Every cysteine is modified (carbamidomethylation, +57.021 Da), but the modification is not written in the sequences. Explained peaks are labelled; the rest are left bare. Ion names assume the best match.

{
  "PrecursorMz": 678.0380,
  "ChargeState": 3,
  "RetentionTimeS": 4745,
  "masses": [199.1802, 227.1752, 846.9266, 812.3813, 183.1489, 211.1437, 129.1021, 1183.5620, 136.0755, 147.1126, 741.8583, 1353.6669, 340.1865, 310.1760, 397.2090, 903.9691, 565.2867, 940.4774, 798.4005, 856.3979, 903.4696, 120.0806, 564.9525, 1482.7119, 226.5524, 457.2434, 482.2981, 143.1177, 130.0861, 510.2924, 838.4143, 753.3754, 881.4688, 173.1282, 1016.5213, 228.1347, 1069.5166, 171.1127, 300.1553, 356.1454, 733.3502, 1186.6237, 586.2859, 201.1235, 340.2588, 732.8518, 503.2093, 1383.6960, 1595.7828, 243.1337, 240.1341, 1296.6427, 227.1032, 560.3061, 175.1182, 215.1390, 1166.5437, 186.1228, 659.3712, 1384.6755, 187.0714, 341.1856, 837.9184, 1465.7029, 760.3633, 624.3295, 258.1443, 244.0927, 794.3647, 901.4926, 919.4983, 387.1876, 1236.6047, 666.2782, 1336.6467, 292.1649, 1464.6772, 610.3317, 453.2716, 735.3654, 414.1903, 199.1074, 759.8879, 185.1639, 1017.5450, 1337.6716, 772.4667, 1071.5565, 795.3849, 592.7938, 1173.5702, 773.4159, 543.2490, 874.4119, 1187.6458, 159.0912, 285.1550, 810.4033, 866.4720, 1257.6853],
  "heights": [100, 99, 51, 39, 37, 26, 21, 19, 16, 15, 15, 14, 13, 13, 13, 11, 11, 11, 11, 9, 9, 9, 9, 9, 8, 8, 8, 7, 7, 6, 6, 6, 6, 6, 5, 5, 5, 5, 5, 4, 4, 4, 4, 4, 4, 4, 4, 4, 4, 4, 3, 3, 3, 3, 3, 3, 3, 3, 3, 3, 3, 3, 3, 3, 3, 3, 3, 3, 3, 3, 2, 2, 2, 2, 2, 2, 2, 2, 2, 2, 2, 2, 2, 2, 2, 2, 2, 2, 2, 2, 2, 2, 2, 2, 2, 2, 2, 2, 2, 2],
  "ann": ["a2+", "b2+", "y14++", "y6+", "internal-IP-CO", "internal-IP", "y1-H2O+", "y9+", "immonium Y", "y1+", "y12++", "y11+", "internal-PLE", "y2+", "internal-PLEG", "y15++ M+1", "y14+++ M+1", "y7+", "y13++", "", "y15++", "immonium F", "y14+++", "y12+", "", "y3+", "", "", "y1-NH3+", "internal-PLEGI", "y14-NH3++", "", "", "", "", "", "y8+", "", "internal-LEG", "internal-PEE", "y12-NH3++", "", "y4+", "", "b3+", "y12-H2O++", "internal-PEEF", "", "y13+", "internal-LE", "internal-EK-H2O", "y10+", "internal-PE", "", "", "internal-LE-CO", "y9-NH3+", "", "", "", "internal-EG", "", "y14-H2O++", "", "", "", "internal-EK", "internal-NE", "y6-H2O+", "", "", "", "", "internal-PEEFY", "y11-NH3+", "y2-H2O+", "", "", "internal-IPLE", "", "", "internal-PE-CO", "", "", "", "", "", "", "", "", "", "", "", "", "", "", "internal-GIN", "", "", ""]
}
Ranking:
1. IIIPLEGINEKPEEFYK (near certain, 99%)
Mods: none; Theoretical neutral mass: 2031.0928 Da; Explained intensity: 82%; Cleavages seen: 14 of 16; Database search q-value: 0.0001; Source protein: Uncharacterized protein (Ferpe_1037, H9UCA1); Taxon: Fervidobacterium pennivorans; Order taken from the database: P12-E13
Probably co-isolated: VAGLDELVANVEK, charge 2, m/z 678.87; its peaks: b2+ = 171.1127, b3+ = 228.1347, y5+ = 560.3061, y6+ = 659.3712, y8+ = 901.4926, y9+ = 1016.5213, y11+ = 1186.6237

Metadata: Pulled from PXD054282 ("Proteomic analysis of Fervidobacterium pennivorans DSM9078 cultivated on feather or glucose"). The sample was prepared from Fervidobacterium pennivorans DSM 9078. Conditions of this sample: strain: DSM 9078; genome: CP003260. Proteins were digested with trypsin. Mass spectrometer: Orbitrap Exploris 480.